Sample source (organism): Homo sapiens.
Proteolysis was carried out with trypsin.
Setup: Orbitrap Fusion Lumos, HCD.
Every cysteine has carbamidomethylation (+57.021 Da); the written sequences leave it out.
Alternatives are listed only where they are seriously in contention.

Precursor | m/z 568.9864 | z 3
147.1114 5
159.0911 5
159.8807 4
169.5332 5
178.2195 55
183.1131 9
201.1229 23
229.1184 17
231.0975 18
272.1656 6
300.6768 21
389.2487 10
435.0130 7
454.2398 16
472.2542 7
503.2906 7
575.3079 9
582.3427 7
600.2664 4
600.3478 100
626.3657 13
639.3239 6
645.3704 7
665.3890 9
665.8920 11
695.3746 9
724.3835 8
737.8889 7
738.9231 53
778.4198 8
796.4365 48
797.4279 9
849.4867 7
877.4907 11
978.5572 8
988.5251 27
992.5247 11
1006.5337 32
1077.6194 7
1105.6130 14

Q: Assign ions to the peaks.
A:
* 147.11 = y1
* 389.25 = y2
* 503.29 = y3
* 600.35 = y4
* 300.68 = y4^2
* 665.39 = y10^2
* 738.92 = y11^2
* 796.44 = y12^2
* 229.12 = b2
* 645.37 = b5
* 1006.53 = b8
* 1105.61 = b9
* 988.53 = b8-H2O
* 201.12 = a2
* 454.24 = internal PNK[+114.0429]
* 665.89 = y10^2+i

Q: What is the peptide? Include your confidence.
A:
* LDFLRPYTVPNK[+114.0429]K (90%)
* LDFLRPYTVPNKK[+114.0429] (5%)
These differ only in where the modification sits.